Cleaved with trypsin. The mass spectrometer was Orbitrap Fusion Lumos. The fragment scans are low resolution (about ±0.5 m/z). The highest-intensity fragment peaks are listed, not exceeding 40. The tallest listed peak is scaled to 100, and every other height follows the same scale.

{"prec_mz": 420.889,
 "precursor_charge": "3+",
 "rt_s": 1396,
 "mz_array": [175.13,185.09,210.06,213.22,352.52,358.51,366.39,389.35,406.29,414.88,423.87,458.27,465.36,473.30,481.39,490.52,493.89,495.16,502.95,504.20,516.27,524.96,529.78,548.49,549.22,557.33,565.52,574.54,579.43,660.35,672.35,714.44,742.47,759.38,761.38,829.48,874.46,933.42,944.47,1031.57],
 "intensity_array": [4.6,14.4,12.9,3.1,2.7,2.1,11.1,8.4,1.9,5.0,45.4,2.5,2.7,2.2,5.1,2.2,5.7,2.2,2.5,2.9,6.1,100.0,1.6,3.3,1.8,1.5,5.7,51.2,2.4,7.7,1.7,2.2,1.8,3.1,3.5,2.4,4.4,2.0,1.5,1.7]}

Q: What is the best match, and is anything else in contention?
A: LVSDDRADTLR
Estimated probability: 0.99
Other possibilities: n/a

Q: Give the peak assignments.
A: 175.13 y1; 185.09 a2; 213.22 b2; 366.39 y6^2; 389.35 y3; 423.87 y7^2; 481.39 y8^2; 504.20 y4; 524.96 y9^2; 574.54 y10^2; 714.44 y6-17; 829.48 y7-17

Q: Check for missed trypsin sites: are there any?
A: 1 altogether: after R6.

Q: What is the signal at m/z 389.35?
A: For m/z 389.35, the assignment is y3: the last 3 residues (TLR), charge 1+.

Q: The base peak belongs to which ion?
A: Ion y9^2 is the peak at m/z 524.96: the last 9 residues (SDDRADTLR), charge 2+.